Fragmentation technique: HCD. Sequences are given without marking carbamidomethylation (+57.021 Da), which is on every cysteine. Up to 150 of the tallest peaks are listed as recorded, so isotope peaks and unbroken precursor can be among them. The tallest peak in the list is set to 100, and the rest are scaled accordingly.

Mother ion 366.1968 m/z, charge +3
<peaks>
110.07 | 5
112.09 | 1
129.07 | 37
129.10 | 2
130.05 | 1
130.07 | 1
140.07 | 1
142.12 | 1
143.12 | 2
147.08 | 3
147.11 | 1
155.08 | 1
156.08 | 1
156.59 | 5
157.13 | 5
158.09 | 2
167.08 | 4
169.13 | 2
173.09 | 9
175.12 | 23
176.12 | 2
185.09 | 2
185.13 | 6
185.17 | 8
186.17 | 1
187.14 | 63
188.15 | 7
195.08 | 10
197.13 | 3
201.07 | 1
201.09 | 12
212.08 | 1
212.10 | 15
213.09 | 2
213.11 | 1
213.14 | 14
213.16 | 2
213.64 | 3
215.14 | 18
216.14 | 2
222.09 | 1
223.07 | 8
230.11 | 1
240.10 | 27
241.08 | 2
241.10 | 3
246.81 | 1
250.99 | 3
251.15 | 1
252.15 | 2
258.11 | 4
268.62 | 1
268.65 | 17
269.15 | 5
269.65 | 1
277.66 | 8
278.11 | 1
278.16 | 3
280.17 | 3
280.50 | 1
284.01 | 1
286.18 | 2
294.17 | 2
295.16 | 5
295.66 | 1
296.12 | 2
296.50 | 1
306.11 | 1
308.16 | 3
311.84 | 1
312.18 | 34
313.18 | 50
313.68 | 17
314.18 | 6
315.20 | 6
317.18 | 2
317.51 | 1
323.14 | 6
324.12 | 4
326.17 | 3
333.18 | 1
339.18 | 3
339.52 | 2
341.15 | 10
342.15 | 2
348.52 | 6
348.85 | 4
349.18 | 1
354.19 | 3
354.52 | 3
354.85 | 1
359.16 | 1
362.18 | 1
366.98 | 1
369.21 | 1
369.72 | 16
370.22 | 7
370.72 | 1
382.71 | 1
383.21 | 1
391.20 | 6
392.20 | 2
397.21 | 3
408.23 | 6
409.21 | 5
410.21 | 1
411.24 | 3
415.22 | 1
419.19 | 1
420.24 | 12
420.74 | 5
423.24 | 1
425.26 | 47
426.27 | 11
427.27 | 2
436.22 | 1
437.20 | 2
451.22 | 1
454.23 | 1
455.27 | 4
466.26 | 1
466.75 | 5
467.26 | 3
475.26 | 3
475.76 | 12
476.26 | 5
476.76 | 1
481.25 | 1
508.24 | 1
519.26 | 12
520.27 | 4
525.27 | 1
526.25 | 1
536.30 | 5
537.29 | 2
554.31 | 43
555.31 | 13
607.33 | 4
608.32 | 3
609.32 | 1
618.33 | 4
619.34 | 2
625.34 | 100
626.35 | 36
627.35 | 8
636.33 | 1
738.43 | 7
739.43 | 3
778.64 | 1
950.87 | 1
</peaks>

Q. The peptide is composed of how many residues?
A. 9 residues long.

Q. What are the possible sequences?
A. {"EQTLAELHR": "very high"}

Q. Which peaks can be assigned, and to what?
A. y1 175.12 | y2 312.18 | y2^2+ 156.59 | y3 425.26 | y3^2+ 213.14 | y4 554.31 | y4^2+ 277.66 | y5 625.34 | y5^2+ 313.18 | y6 738.43 | y6^2+ 369.72 | y6^3+ 246.81 | y7^2+ 420.24 | y7^3+ 280.50 | b2 258.11 | b3 359.16 | y1-17 158.09 | y2-18 294.17 | y4-18 536.30 | y4-18^2+ 268.65 | y5-18 607.33 | y5-17 608.32 | y7-18^2+ 411.24 | y8-18^2+ 475.26 | y8-17^2+ 475.76 | b2-18 240.10 | b2-17 241.08 | b3-18 341.15 | b4-18 454.23 | b5-18 525.27 | b5-17 526.25 | a2 230.11 | LA-28 internal 157.13 | AE-28 internal 173.09 | LA internal 185.13 | TL-28 internal 187.14 | TL-18 internal 197.13 | AE internal 201.09 | TL internal 215.14 | LH internal 251.15 | TLA internal 286.18 | TLAE internal 415.22 | H immonium 110.07 | R-17 immonium 112.09 | y1 M+1 176.12 | TL-28 internal M+1 188.15 | y3^2+ M+1 213.64 | TL internal M+1 216.14 | b2-18 M+1 241.10 | y4-18^2+ M+1 269.15 | y4-18^2+ M+2 269.65 | y4^2+ M+1 278.16 | y5^2+ M+1 313.68 | y5^2+ M+2 314.18 | b3-18 M+1 342.15 | y6^2+ M+1 370.22 | y6^2+ M+2 370.72 | y7^2+ M+1 420.74 | y3 M+1 426.27 | y8-17^2+ M+1 476.26 | y8-17^2+ M+2 476.76 | y4 M+1 555.31 | y5-17 M+1 609.32 | y5 M+1 626.35 | y5 M+2 627.35 | y6 M+1 739.43